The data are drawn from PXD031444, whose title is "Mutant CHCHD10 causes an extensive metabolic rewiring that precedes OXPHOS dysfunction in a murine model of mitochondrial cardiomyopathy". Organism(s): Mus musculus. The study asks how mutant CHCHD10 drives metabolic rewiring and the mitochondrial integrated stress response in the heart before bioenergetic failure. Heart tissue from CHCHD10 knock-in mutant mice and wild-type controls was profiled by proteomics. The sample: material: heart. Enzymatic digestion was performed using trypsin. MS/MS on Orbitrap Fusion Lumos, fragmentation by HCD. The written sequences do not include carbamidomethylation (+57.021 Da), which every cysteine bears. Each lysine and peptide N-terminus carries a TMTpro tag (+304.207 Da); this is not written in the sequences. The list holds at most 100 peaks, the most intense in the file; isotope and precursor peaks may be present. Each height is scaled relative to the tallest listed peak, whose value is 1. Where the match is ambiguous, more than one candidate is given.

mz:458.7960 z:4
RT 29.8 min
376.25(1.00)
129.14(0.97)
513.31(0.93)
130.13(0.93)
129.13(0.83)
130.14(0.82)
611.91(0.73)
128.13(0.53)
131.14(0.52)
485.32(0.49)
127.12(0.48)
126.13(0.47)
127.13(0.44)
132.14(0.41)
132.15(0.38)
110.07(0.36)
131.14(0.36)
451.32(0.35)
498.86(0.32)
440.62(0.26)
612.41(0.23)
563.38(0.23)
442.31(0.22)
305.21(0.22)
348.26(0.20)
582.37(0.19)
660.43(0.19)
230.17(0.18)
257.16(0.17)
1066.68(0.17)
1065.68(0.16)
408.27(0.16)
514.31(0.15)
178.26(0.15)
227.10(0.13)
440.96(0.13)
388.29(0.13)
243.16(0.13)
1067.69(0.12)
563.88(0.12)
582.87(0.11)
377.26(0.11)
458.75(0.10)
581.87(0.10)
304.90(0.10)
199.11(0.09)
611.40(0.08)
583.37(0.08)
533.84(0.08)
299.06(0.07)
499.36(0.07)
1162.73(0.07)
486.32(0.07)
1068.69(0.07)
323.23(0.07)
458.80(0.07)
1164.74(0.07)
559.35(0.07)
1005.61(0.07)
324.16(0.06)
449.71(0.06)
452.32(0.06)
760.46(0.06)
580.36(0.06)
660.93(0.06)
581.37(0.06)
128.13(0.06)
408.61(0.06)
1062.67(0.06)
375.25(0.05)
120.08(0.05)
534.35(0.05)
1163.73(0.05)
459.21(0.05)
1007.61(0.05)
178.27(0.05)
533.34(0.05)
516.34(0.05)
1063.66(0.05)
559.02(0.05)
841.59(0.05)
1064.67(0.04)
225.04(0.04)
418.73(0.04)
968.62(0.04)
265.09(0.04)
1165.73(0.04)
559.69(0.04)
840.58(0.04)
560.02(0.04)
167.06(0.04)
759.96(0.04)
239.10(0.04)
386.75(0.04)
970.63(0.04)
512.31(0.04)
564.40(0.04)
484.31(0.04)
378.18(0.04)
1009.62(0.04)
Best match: AHPPELKK - 99%
Mods: only the fixed ones
Calculated monoisotopic mass: 1831.1501 Da
Intensity explained: 80%
Bonds covered: 7 of 7
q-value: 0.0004
Protein: Small nuclear ribonucleoprotein G (Snrpg, P62309)
Precursor neutral mass: 1831.155 Da
Stretches of unproven order: none
Annotation: {"110.07": "imm. H", "126.13": "reporter ion", "127.12": "reporter ion", "127.13": "reporter ion", "128.13": "reporter ion", "128.13": "reporter ion", "129.13": "reporter ion", "129.14": "reporter ion", "130.13": "reporter ion", "130.14": "reporter ion", "131.14": "reporter ion", "131.14": "reporter ion", "132.14": "reporter ion", "132.15": "reporter ion", "199.11": "internal-PE-CO", "227.10": "internal-PE", "257.16": "b2^2", "305.21": "tag ion", "324.16": "internal-PPE", "348.26": "a1", "376.25": "b1", "377.26": "b1 isotope", "408.27": "y5^3", "408.61": "y5^3 isotope", "418.73": "b5^2", "440.62": "y6^3", "440.96": "y6^3 isotope", "442.31": "y2^2", "451.32": "y1", "452.32": "y1 isotope", "485.32": "a2", "486.32": "a2 isotope", "498.86": "y3^2", "499.36": "y3^2 isotope", "513.31": "b2", "514.31": "b2 isotope", "563.38": "y4^2", "563.88": "y4^2 isotope", "582.37": "a3", "583.37": "a3 isotope", "611.91": "y5^2", "612.41": "y5^2 isotope", "660.43": "y6^2", "660.93": "y6^2 isotope"}